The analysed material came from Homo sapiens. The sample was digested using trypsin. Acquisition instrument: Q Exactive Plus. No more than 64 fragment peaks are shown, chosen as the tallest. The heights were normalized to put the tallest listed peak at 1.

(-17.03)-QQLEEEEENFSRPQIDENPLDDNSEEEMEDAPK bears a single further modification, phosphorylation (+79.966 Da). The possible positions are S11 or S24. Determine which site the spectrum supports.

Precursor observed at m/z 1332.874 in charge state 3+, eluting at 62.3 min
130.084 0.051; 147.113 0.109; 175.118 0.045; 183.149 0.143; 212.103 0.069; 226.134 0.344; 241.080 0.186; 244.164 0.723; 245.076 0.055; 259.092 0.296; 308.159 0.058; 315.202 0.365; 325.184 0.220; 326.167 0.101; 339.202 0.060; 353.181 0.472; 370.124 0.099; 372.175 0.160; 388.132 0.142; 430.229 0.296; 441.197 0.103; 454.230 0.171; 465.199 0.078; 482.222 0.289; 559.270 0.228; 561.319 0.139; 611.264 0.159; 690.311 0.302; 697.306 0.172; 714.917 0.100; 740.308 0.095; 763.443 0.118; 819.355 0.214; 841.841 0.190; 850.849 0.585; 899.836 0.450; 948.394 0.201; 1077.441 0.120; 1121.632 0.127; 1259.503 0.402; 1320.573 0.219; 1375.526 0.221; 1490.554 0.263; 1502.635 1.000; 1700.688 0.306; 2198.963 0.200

Evidence: y15++ at 899.836, b12+ at 1502.635 and b18+ at 2198.963. Fits S24. Does not fit S11. The site turns out to be S24: (-17.03)-QQLEEEEENFSRPQIDENPLDDNS(+79.97)EEEMEDAPK.

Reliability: 0.99
Ion assignments: 130.084 -> y1-NH3+ | 147.113 -> y1+ | 212.103 -> a2+ | 241.080 -> internal EE-H2O | 244.164 -> y2+ | 245.076 -> internal DE | 259.092 -> internal EE | 315.202 -> y3+ | 325.184 -> a3+ | 339.202 -> internal PQI | 353.181 -> b3+ | 370.124 -> internal EEE-H2O | 372.175 -> internal LEE | 388.132 -> internal EEE | 430.229 -> y4+ | 441.197 -> internal PLDD | 454.230 -> a4+ | 465.199 -> b4-NH3+ | 482.222 -> b4+ | 559.270 -> y5+ | 611.264 -> b5+ | 690.311 -> y6+ | 740.308 -> b6+ | 819.355 -> y7+ | 850.849 -> y15-H3PO4++ | 899.836 -> y15++ | 948.394 -> y8+ | 1077.441 -> y9+ | 1259.503 -> b10+ | 1320.573 -> y23-H3PO4++ | 1375.526 -> y12-H3PO4+ | 1490.554 -> y13-H3PO4+ | 1502.635 -> b12+ | 1700.688 -> y15-H3PO4+ | 2198.963 -> b18+